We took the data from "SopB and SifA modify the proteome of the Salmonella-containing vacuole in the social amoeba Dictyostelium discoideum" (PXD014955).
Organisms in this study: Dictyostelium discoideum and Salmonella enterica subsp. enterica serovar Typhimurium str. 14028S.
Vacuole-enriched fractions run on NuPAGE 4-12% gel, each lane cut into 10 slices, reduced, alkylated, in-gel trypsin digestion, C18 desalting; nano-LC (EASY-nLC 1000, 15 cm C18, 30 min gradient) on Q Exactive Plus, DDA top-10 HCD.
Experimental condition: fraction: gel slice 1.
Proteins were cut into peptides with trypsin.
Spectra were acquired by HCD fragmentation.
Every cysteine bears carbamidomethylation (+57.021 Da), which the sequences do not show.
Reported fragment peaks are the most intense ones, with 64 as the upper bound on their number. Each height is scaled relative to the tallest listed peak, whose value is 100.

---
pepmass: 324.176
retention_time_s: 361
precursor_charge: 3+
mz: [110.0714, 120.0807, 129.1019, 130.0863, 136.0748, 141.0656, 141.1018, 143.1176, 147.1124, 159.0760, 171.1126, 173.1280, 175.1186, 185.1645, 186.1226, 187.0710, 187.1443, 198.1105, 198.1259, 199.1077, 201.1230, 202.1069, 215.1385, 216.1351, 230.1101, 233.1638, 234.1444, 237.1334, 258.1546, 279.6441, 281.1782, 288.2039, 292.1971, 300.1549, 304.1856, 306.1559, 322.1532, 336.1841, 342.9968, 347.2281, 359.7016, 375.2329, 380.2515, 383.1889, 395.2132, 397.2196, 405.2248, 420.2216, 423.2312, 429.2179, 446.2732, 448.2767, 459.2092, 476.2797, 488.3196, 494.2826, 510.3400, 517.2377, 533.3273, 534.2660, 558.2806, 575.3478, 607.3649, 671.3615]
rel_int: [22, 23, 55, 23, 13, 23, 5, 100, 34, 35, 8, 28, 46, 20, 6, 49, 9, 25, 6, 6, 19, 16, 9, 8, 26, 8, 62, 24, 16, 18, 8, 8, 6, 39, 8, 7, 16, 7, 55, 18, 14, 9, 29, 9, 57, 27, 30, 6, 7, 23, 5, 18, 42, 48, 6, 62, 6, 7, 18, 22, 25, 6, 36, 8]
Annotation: [(175.1186, "y1+ +R"), (322.1532, "y2+ +M(+15.99)"), (459.2092, "y3+ +H"), (230.1101, "y3++"), (558.2806, "y4+ +V"), (279.6441, "y4++"), (671.3615, "y5+ +L"), (336.1841, "y5++"), (429.2179, "y7++ +GE"), (171.1126, "b2+ +LG"), (300.1549, "b3+ +E"), (258.1546, "y2-CH4SO+"), (395.2132, "y3-CH4SO+"), (198.1105, "y3-CH4SO++"), (494.2826, "y4-CH4SO+"), (607.3649, "y5-CH4SO+"), (304.1856, "y5-CH4SO++"), (397.2196, "y7-CH4SO++"), (143.1176, "a2+"), (110.0714, "imm(H)")]
Match: LGELVHM(+15.99)R
Probability: 0.99
Modifications: oxidation on M7
Elemental formula: C41H71N13O12S
Theoretical neutral mass: 969.5066 Da
Explained intensity: 43%
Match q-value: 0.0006
Protein's organism: Dictyostelium discoideum
Stretches of unproven order: none